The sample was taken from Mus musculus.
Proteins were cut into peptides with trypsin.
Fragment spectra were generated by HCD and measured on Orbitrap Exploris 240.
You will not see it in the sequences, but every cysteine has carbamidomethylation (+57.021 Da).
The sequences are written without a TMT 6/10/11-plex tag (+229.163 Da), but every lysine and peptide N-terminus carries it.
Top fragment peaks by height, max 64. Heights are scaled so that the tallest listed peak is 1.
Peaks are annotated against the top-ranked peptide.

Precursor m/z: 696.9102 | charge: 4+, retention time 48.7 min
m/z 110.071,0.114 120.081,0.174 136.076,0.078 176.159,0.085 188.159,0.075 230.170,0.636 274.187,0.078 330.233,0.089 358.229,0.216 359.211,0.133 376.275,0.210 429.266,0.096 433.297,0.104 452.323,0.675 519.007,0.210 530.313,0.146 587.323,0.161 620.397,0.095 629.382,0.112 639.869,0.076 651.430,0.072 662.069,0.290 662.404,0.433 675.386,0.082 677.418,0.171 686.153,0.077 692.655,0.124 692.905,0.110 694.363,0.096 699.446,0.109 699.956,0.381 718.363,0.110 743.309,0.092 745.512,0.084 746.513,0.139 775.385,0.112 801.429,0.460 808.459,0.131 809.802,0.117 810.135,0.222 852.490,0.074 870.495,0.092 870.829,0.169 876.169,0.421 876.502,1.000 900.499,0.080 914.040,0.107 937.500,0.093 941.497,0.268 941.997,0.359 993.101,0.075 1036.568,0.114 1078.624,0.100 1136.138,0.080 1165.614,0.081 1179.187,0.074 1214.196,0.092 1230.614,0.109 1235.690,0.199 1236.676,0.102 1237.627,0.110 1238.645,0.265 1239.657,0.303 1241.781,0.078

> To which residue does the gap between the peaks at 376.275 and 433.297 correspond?
Observed difference: 57.022. Matching residue: glycine (G). Residue mass: 57.021.

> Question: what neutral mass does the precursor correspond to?
It comes to 2783.612 Da, via (m/z − 1.00728) × 4.

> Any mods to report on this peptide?
None to report.

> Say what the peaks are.
| m/z | ion |
|---|---|
| 452.323 | y4 2+ |
| 230.170 | cleaved tag |
| 801.429 | b6 |
| 662.404 | y14 3+ 13C |
| 699.956 | y9 2+ |
| 941.997 | b16 2+ 13C |
| 662.069 | y14 3+ |
| 941.497 | b16 2+ |
| 810.135 | y19 3+ 13C |
| 358.229 | b1 |
| 376.275 | y1 |
| 519.007 | y10 3+ |
| 530.313 | b3 |
| 692.655 | precursor-NH3 4+ |
| 809.802 | y19 3+ |
| 629.382 | b4 |
| 692.905 | precursor-NH3 4+ 13C |
| 1230.614 | b10 |
| 433.297 | y2 |
| 1078.624 | y16 2+ |
| 429.266 | b2 |
| 1214.196 | y19 2+ |
| 330.233 | a1 |
| 900.499 | b7 |
| 651.430 | y8 2+ |

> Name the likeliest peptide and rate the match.
QATVGDVNTDRPGLLDLKGK (99%)

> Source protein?
Acyl-CoA-binding protein (Dbi, P31786), residues 34 to 53.

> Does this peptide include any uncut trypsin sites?
Cleavage did not occur after K18; the total is 1.

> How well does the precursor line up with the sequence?
That is an error of +0.1 ppm, since the calculated m/z is 696.9101.

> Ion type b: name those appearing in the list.
b1, b2, b3, b4, b6, b7, b10 and b16.